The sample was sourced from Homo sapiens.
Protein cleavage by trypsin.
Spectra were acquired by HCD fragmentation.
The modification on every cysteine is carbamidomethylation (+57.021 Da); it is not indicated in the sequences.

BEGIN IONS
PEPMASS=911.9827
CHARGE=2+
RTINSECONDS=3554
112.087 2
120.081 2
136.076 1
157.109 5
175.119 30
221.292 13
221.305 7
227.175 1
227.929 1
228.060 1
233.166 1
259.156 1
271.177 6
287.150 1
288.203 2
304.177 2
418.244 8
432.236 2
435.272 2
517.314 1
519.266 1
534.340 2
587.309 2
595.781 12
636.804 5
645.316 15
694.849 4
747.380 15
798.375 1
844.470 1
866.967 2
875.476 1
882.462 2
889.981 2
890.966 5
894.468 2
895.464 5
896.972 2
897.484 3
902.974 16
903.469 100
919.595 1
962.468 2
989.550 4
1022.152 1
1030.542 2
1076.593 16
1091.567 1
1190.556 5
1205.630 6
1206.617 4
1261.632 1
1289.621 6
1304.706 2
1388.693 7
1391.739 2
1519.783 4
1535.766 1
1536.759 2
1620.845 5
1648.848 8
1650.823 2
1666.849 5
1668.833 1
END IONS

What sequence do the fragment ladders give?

The precursor has m/z 911.9827 and charge 2+, which gives a neutral mass of 1821.951 Da.

y-ion series, C-terminus onward, starting at 19.018 (water plus a proton):
y1 175.119: +156.101 = R
y2 288.203: +113.084 = L/I
y3 435.272: +147.069 = F
y4 534.340: +99.068 = V
y? 989.550: +455.210 = a gap, left open
y? 1076.593: +87.043 = S
y? 1205.630: +129.037 = E
y? 1304.706: +99.076 = V
y? 1391.739: +87.033 = S
y? 1519.783: +128.044 = Q
y? 1666.849: +147.066 = F
From the last y ion up to MH+: 156.11 = R

b ladder, starting at 1.007 for a proton, read from the N-terminus:
b2 304.177: +303.170 = a gap that could be F + R
b3 432.236: +128.059 = Q
b4 519.266: +87.030 = S
b6 747.380: +228.114 = a gap that could be D + L/I, or E + V
b? 962.468: +215.088 = a gap that could be N + T, or Q + S
b? 1190.556: +228.088 = a gap that could be M + P, or N + N
b? 1289.621: +99.065 = V
b? 1388.693: +99.072 = V
b? 1535.766: +147.073 = F
b? 1648.848: +113.082 = L/I
Subtract the last b ion from the whole peptide (MH+, less water): 156.10 = R

b 962.468 plus y 989.550 differs from the neutral mass plus two protons by 128.05 = a gap that could be Q, or A + G

What the steps support is RFQSVES<128.05><228.088>VVFLR; they leave the rest open. I and L are not distinguished.

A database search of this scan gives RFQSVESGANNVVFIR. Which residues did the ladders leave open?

128.05: GA, 128.059 by calculation
228.088: NN, 228.086 by calculation
The whole peptide comes to 1821.949 Da, against 1821.951 measured.

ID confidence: secure, 99%
Fragment assignments:
mz,ion
112.09,immonium R-NH3
120.08,immonium F
157.11,y1-H2O
175.12,y1
271.18,y2-NH3
287.15,b2-NH3
288.20,y2
304.18,b2
418.24,y3-NH3
432.24,b3
435.27,y3
517.31,y4-NH3
519.27,b4
534.34,y4
595.78,b11²⁺
636.80,b12-NH3²⁺
645.32,b12²⁺
694.85,b13²⁺
747.38,b6
844.47,y7-NH3
902.97,precursor-H2O²⁺
903.47,precursor-NH3²⁺
962.47,b9
989.55,y9
1076.59,y10
1190.56,b11
1205.63,y11
1261.63,a12
1289.62,b12
1304.71,y12
1388.69,b13
1391.74,y13
1519.78,y14
1535.77,b14
1536.76,b14 iso1
1620.85,a15
1648.85,b15
1666.85,y15